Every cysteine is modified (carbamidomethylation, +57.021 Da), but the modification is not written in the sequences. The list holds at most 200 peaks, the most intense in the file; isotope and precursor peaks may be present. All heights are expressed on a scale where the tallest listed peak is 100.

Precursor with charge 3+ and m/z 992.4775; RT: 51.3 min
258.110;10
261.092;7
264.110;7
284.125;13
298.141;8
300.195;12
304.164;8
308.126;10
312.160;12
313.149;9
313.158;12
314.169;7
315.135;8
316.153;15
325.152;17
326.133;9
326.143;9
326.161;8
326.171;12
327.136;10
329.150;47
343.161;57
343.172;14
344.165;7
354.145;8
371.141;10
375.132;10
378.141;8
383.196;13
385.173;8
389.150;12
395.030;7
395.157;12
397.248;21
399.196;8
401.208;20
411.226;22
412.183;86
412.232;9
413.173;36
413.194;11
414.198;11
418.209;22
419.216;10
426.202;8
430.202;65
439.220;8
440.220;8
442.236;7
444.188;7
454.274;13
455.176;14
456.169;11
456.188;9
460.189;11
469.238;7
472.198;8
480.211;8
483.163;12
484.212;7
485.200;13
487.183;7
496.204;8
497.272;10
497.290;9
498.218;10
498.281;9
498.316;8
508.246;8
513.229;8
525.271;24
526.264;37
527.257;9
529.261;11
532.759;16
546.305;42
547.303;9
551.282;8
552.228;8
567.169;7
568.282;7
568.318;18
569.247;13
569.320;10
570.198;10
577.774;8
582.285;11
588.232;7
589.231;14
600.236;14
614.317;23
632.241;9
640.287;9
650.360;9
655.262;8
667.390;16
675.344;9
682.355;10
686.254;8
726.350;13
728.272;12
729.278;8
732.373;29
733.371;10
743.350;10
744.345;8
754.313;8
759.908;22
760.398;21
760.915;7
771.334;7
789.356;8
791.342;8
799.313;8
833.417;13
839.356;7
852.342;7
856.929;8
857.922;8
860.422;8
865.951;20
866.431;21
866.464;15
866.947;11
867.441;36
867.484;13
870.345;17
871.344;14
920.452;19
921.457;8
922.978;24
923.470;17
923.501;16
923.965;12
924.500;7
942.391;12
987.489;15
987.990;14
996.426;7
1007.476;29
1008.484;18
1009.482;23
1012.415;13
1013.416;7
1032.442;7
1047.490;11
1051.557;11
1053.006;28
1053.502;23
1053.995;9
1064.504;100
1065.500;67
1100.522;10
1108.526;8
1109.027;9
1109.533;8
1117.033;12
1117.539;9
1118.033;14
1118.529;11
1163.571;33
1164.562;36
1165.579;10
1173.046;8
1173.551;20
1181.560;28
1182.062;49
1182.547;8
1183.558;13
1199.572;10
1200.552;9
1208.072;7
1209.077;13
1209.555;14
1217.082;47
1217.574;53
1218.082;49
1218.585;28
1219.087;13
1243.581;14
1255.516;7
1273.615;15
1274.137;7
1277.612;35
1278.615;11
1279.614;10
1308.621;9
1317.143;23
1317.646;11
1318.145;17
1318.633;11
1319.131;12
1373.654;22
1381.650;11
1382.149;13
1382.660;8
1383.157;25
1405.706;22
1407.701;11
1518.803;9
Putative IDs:
1. NVESIAEQMENPDLKNVGSSTGEKNER (confidence 99%)
Mods: none; Molecular formula: C120H199N37O49S; Cleavages seen: 23 of 26; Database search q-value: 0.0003; Species: Homo sapiens; Order not shown by the fragments: N1-V2, P12-D13, E26-R27
Matched peaks:
1064.504: y10
412.183: b4-H2O
1065.500: y10 iso1
430.202: b4
343.161: b3
1217.574: y22++ iso1
1218.082: y22++ iso2
1182.062: y21++ iso1
329.150: internal AEQ
1217.082: y22++
546.305: y4
526.264: b5-NH3
413.173: b4-NH3
1277.612: y12
1163.571: y11
732.373: y6
1007.476: y9
1181.560: y21++
1053.006: y19++
1218.585: y22++ iso3
1383.157: y25++ iso3
525.271: b5-H2O
922.978: y17++
614.317: b6
1053.502: y19++ iso1
1317.143: y24++
1405.706: y13
418.209: y3
759.908: y14++
1173.551: y21-NH3++ iso1
865.951: y16++
401.208: internal ESIA
920.452: y8
1008.484: y9 iso1
325.152: b3-H2O
1318.145: y24++ iso2
532.759: y10++
316.153: internal VES
987.489: y18++
1273.615: y23++
987.990: y18++ iso1
1118.033: y20++ iso2
1382.149: y25++ iso1
726.350: b7-NH3
833.417: y7
326.171: internal PDL
389.150: internal EQM
1117.033: y20++
1047.490: y10-NH3
582.285: y11++
1118.529: y20++ iso3
1317.646: y24++ iso1
1381.650: y25++
460.189: internal AEQM
1278.615: y12 iso1
419.216: y3 iso1
743.350: b7
258.110: internal EQ
733.371: y6 iso1
371.141: internal EQM-H2O
1279.614: y12 iso2
1117.539: y20++ iso1
1053.995: y19++ iso2
1109.027: y20-NH3++ iso1
1518.803: y14
326.133: b3-NH3
547.303: y4 iso1
675.344: y5
1308.621: y24-NH3++
921.457: y8 iso1
1108.526: y20-NH3++
298.141: internal VES-H2O
304.164: y2
440.220: internal NPDL
1109.533: y20-NH3++ iso2
1173.046: y21-NH3++
1382.660: y25++ iso2
856.929: y16-H2O++
344.165: b3 iso1
261.092: internal ME
1208.072: y22-H2O++

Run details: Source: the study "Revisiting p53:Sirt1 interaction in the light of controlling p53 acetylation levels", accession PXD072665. The sample is from Homo sapiens. Recombinant proteins cross-linked with DSBU (50-fold excess, 4 °C, 60 min) or incubated with NAD+; digested with trypsin/AspN or ArgC; nano-LC C18 120 min gradient; timsTOF Pro DDA-PASEF. Sample conditions: material: recombinant Sirt1; treatment: DSBU cross-linking; extract: AspN and trypsin digest. Digestion: trypsin.